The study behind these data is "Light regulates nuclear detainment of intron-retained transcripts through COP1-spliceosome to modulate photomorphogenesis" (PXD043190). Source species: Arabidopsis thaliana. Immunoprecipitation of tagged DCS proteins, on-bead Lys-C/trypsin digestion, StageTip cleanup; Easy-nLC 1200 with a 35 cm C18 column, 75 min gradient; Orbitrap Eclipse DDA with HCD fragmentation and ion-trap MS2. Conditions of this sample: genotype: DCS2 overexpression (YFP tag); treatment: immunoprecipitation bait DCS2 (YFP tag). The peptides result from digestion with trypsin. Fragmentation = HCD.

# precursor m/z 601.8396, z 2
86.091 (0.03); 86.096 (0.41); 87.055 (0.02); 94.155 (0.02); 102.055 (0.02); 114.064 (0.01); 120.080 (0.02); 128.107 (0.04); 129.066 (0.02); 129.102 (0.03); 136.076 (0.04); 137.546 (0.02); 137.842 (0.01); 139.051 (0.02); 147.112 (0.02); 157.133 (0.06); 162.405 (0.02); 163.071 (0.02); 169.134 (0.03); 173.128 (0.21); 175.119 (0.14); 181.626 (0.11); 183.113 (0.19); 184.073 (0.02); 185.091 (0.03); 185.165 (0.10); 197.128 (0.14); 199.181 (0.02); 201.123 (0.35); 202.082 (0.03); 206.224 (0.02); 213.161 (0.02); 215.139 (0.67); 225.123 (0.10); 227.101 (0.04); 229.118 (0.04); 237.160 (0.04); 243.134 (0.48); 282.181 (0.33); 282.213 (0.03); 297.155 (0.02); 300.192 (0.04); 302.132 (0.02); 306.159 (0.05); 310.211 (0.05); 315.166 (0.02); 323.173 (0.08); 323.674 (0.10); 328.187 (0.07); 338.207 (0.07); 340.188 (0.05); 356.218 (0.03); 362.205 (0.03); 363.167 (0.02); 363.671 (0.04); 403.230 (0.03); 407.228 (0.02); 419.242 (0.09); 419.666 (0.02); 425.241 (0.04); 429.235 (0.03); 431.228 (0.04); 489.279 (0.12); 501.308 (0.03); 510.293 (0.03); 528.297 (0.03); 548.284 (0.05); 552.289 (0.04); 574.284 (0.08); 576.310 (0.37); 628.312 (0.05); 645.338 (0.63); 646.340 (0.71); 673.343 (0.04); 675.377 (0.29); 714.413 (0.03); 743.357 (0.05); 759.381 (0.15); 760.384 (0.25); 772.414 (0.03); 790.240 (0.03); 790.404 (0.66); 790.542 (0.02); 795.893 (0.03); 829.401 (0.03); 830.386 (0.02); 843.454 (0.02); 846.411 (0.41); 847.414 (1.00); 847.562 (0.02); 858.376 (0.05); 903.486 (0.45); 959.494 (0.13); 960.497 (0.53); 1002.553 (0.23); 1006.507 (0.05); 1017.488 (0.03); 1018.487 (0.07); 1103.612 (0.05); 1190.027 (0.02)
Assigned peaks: 86.096 -> immonium L/I, 173.128 -> a2, 175.119 -> y1, 183.113 -> b2-H2O, 184.073 -> int. SGG-H2O, 201.123 -> b2, 202.082 -> int. SGG, 282.181 -> b3-H2O, 300.192 -> b3, 315.166 -> int. GGSL, 328.187 -> int. VID, 429.235 -> int. TVID, 489.279 -> y5, 510.293 -> b5-H2O, 528.297 -> b5, 576.310 -> y6, 675.377 -> y7, 790.404 -> y8, 903.486 -> y9, 1002.553 -> y10, 1103.612 -> y11
Candidate sequences:
#1 VTVIDVSGGSLR	0.99
PTMs: none
Formula: C51H91N15O18
Precursor mass error: -1.7 ppm
Bonds covered: 8 of 11
Neutral mass: 1201.665 Da
Order not shown by the fragments: G8-L11